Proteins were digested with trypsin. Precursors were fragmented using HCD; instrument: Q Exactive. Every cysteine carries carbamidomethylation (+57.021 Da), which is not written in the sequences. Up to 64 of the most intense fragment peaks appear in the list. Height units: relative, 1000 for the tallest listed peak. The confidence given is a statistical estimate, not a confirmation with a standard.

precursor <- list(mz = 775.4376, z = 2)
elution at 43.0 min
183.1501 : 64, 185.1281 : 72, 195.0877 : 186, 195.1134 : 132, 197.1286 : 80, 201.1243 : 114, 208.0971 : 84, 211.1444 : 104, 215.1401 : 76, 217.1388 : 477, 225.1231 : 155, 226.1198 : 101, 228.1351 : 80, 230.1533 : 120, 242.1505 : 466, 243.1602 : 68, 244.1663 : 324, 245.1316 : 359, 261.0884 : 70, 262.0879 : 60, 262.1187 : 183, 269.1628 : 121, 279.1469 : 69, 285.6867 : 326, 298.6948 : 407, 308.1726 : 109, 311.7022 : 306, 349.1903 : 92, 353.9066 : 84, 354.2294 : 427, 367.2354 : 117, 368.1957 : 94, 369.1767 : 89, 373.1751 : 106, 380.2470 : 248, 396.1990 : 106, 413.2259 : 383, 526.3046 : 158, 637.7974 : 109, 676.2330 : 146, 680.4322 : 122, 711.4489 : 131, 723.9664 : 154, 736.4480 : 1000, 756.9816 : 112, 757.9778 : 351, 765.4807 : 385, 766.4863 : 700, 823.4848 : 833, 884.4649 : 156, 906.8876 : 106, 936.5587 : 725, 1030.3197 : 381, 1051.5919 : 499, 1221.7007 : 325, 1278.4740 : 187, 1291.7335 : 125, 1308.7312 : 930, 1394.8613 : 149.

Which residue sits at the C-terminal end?
R, that is, arginine.

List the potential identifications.
IQSGLDLSPIITHR [high, 99%]

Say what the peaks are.
183.1501 PI-CO internal, 197.1286 IT-H2O internal, 201.1243 LS internal, 211.1444 PI internal, 215.1401 IT internal, 225.1231 b(2)-NH3, 242.1505 b(2), 368.1957 b(4)-H2O, 369.1767 b(4)-NH3, 373.1751 SGLD internal, 396.1990 y(3)-NH3, 413.2259 y(3), 736.4480 y(6), 823.4848 y(7), 936.5587 y(8), 1051.5919 y(9), 1221.7007 y(11), 1308.7312 y(12)

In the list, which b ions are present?
b2.

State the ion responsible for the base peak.
The peak at m/z 736.4480 is assigned to y(6), which represents the last 6 residues (PIITHR), charge 1+.

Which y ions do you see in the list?
y3, y6, y7, y8, y9, y11 and y12.

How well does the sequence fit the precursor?
We calculate m/z 775.4385, so the error is -1.1 ppm.